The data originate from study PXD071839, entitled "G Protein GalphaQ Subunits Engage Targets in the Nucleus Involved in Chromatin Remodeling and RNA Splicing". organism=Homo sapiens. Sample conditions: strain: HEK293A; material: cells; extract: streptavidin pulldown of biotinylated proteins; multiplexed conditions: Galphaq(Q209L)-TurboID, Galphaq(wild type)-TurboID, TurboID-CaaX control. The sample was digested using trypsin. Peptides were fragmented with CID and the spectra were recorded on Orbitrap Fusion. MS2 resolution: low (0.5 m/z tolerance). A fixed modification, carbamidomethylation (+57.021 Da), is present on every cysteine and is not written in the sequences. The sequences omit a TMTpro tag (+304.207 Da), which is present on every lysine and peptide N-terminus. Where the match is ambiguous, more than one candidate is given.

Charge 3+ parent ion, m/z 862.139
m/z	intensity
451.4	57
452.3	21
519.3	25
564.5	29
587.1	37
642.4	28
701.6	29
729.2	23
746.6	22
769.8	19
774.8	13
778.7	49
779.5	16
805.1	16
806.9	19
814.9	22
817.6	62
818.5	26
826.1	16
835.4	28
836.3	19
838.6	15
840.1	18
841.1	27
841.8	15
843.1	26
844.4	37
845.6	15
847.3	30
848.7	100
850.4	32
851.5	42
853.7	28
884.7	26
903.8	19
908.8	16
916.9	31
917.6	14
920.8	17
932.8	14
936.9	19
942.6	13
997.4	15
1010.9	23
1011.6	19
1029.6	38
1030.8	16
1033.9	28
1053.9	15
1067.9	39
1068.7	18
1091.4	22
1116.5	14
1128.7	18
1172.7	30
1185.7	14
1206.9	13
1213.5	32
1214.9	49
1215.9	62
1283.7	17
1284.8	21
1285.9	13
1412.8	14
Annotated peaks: 451.4 y1 +K, 564.5 y2 +L, 701.6 y3 +H, 1172.7 y7, 587.1 y7++, 729.2 y10++ +GVQ, 778.7 y11++ +V, 884.7 y13++ +PD, 1033.9 y16++ +INA, 1091.4 y17++ +D, 519.3 b2 +VD, 746.6 b4 +IN, 817.6 b5 +A, 1029.6 b7 +PD, 1128.7 b8 +V, 1185.7 b9 +G, 1284.8 b10 +V, 1412.8 b11 +Q, 841.8 b14++ +GPD, 942.6 b15++ +W[Oxidation], 1067.9 b17++ +HL, 1283.7 y8-NH3, 452.3 y1 iso1, 818.5 b5 iso1, 1030.8 b7 iso1, 1285.9 b10 iso1
Leading candidate: VDINAPDVGVQGPDW[Oxidation]HLK
Match confidence: probable, 90%
Competing matches: n/a
Formula: C104[13C]14H184N26[15N]4O34; Monoisotopic mass: 2583.3942 Da; Intensity explained: 43%; Cleavages seen: 13 of 17; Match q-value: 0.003; Organism: Homo sapiens; Observed mass: 2583.395 Da; Stretches of unproven order: I3-N4, P6-D7, G12-D14